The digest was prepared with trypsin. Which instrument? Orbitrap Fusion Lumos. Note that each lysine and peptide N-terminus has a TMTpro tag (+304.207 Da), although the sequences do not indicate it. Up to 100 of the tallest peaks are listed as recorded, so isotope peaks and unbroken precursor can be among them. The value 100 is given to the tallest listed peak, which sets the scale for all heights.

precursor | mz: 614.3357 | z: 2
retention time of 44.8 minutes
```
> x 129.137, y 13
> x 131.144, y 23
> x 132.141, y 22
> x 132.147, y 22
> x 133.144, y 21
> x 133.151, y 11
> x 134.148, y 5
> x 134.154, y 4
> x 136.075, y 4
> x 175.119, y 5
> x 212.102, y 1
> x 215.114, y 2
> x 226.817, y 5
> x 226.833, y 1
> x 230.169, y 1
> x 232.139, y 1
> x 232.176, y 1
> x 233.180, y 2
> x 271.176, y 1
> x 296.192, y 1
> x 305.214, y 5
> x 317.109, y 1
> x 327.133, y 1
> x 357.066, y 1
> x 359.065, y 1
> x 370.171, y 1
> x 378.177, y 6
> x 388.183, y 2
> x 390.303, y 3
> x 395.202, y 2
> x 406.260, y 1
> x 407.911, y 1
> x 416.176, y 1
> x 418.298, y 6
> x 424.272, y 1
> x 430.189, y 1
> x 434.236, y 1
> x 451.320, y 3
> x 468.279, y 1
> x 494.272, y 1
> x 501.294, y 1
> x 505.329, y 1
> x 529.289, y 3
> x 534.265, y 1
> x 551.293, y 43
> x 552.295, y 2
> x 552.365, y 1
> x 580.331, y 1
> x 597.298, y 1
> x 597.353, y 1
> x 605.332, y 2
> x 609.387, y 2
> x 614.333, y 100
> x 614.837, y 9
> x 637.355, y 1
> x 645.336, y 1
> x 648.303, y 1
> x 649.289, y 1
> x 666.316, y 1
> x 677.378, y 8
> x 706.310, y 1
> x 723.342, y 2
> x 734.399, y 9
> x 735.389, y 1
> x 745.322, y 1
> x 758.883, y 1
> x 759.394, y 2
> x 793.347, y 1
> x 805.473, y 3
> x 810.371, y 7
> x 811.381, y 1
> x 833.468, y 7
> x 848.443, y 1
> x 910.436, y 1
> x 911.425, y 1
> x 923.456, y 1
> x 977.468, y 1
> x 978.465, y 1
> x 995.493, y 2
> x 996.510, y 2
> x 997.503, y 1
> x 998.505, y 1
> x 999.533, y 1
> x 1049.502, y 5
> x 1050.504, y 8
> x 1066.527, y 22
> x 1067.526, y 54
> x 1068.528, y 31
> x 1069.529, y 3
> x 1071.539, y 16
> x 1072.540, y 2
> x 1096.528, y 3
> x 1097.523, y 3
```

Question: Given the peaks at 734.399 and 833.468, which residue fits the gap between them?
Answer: Taking the difference yields 99.069, in agreement with valine (V), residue mass 99.068.

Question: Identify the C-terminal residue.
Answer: Arginine (R)

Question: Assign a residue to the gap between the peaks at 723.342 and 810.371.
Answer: Taking the difference yields 87.029, in agreement with serine (S), residue mass 87.032.

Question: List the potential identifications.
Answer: ISGDGVYGR
Estimated probability: 99%

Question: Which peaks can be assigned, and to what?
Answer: 129.14 tag reporter, 131.14 tag reporter, 132.14 tag reporter, 132.15 tag reporter, 133.14 tag reporter, 133.15 tag reporter, 134.15 tag reporter, 134.15 tag reporter, 136.08 imm Y, 175.12 y1, 215.11 y2-NH3, 232.14 y2, 305.21 cleaved tag, 317.11 SGDG internal, 378.18 y3-NH3, 390.30 a1, 395.20 y3, 418.30 b1, 494.27 y4, 505.33 b2, 534.27 y5-NH3, 551.29 y5, 552.30 y5 iso1, 605.33 prec-H2O²⁺, 614.33 prec²⁺, 614.84 prec²⁺ iso1, 648.30 y6-H2O, 649.29 y6-NH3, 666.32 y6, 677.38 b4, 706.31 y7-NH3, 723.34 y7, 734.40 b5, 793.35 y8-NH3, 805.47 a6, 810.37 y8, 811.38 y8 iso1, 833.47 b6